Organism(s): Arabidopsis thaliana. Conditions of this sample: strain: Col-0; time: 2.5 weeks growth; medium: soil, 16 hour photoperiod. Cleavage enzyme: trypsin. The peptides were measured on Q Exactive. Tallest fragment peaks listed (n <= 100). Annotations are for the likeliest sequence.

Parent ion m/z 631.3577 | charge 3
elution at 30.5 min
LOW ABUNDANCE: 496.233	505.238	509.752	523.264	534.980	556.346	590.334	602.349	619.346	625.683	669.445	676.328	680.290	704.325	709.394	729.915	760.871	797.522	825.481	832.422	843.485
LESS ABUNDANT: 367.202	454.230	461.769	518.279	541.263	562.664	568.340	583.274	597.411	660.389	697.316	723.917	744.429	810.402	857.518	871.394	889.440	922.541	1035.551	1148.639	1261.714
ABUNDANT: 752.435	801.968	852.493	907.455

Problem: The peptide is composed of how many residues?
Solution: It has 17 residues.

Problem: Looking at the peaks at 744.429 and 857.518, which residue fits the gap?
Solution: The gap amounts to 113.089; the matching residue is leucine or isoleucine (L/I) at residue mass 113.084.

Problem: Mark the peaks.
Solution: y3 +YGK 367.20 | y5 +SE 583.27 | y6 +N 697.32 | y7 +L 810.40 | y8 +P 907.46 | y8++ 454.23 | y9 +K 1035.55 | y9++ 518.28 | y10 +L 1148.64 | y11 +L 1261.71 | y12++ +K[+57.0215] 723.92 | y13++ +G 752.44 | y14++ +V 801.97 | y14+++ 534.98 | y15++ +T 852.49 | y16+++ +T 602.35 | b7 744.43 | b8 +L 857.52 | y6-NH3 680.29 | y8-H2O 889.44 | y15-H2O++ 843.49 | precursor-NH3+++ 625.68 | int PLNSE 541.26 | int PLNSEY 704.33

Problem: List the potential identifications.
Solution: STTVGK[+57.0215]LLKPLNSEYGK [very likely]